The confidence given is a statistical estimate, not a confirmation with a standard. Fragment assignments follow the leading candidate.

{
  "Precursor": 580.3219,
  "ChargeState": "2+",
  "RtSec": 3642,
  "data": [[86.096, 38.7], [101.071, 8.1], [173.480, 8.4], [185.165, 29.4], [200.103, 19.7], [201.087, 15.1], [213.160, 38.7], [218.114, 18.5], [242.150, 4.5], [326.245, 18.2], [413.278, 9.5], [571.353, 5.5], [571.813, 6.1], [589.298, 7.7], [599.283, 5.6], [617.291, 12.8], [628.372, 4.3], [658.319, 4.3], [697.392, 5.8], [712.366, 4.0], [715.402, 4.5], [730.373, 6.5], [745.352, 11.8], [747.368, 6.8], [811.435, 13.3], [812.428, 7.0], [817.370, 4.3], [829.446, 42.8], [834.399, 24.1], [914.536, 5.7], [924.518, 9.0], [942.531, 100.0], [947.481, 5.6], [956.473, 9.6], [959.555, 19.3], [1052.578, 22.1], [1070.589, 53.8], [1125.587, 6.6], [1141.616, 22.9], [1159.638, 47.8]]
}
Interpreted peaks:
* 86.10 = immonium L/I
* 101.07 = immonium Q
* 185.17 = a2
* 200.10 = y2-H2O
* 201.09 = y2-NH3
* 213.16 = b2
* 218.11 = y2
* 242.15 = internal-LQ
* 326.25 = b3
* 413.28 = b4
* 571.35 = b6
* 571.81 = p-NH3^2
* 589.30 = y6
* 628.37 = b7
* 697.39 = b8-H2O
* 715.40 = b8
* 747.37 = y8
* 811.44 = b9-H2O
* 817.37 = y9-NH3
* 829.45 = b9
* 834.40 = y9
* 914.54 = a10
* 924.52 = b10-H2O
* 942.53 = b10
* 947.48 = y10
* 1052.58 = b11-H2O
* 1070.59 = b11
* 1159.64 = p
Likeliest peptide: VLISGTGSNLQA
Confidence: 99%
Modified residues: none | Calculated monoisotopic mass: 1158.6245 Da | Precursor mass error: +4.1 ppm | Explained intensity: 83% | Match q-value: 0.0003 | Species: Homo sapiens | Neutral mass: 1158.629 Da

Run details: The analysed material came from Homo sapiens. The sample: run type: fraction series; strain: SK-N-MC expressing HLA-A*02:01; material: cells; health: Ewing sarcoma; treatment: untreated; extract: HLA class I peptides (bb7.2 immunoprecipitation); fraction: 6. Protease: none. Which instrument? Orbitrap Fusion.